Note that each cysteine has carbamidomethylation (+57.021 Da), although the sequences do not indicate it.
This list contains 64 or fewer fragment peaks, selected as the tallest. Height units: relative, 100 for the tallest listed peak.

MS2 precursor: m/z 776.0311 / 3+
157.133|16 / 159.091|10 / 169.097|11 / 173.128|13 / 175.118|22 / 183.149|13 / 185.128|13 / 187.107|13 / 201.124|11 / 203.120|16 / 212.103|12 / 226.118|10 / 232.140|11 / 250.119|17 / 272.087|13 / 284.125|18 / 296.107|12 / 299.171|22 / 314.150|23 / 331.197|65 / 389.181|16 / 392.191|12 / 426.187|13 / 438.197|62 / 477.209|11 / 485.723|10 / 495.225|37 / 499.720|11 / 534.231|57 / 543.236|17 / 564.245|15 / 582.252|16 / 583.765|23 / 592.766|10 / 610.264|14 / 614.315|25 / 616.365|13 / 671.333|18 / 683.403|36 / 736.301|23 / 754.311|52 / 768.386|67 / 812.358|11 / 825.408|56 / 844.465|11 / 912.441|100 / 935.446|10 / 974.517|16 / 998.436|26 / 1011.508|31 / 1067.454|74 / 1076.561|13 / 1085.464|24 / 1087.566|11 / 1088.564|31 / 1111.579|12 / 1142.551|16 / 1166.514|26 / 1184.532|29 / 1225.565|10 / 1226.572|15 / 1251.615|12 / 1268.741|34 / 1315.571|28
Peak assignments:
331.197  y3
614.315  y6
671.333  y7
768.386  y8
825.408  y9
912.441  y10
1011.508  y11
1142.551  y12
495.225  b5
754.311  b8
426.187  b9^2+
998.436  b10
499.720  b10^2+
1085.464  b11
543.236  b11^2+
1184.532  b12
592.766  b12^2+
1315.571  b13
736.301  b8-H2O
1067.454  b11-H2O
534.231  b11-H2O^2+
1166.514  b12-H2O
583.765  b12-H2O^2+
169.097  int. PA
187.107  int. SV
212.103  int. GPG
226.118  int. GPA
284.125  int. PAD
389.181  int. GSPF
438.197  int. PGPAD
Interpretation: SGNHVN[+0.9840]GSPFSVMVSGPGPADPSK (95%)
Mods: deamidation on N6; Chemical formula: C99H152N28O35S; Calculated mass: 2325.0696 Da; Precursor error: +0.8 ppm; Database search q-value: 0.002; Observed mass: 2325.071 Da; Order not fixed by the main ion series: S1-V5, N6-S8, P19-D21, P22-K24

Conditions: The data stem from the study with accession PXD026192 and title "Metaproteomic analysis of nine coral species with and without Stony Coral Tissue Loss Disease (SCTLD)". The protease used was trypsin. The instrument in this experiment was Orbitrap Fusion Lumos.